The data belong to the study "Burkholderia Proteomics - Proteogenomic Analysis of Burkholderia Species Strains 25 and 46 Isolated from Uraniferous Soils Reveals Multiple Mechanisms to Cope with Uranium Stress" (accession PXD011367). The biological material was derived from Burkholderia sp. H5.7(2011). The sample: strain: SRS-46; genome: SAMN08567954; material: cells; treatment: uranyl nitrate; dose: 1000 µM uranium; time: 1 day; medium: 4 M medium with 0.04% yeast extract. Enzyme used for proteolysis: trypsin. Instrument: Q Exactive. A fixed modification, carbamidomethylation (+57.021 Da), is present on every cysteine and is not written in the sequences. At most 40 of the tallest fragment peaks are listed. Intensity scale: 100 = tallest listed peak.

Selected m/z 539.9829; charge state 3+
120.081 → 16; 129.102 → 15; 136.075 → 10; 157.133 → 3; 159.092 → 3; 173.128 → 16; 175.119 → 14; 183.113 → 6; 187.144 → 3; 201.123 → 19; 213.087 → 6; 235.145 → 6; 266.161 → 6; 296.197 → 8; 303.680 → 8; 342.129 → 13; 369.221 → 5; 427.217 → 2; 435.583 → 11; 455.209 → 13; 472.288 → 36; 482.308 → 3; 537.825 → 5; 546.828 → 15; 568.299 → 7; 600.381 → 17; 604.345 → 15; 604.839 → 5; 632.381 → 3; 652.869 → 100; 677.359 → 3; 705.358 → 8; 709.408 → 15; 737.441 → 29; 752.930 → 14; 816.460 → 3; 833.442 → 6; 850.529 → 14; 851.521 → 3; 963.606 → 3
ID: LSLPDELLHKPLSR (confident)
PTMs: none
Theoretical neutral mass: 1616.9250 Da
Share of listed intensity explained: 82%
Bonds covered: 11 of 13
Order not shown by the fragments: P11-S13
Ions assigned: y1 = 175.119, y4 = 472.288, y5 = 600.381, y6 = 737.441, y6++ = 369.221, y7 = 850.529, y8 = 963.606, y8++ = 482.308, y9++ = 546.828, y10++ = 604.345, y11++ = 652.869, y11+++ = 435.583, y12++ = 709.408, y13++ = 752.930, b2 = 201.123, y9-H2O++ = 537.825, b2-H2O = 183.113, b3-H2O = 296.197, a2 = 173.128, int PD = 213.087, int HK = 266.161, int PDE = 342.129, int LPDE = 455.209, int PDELL = 568.299, int PDELLH = 705.358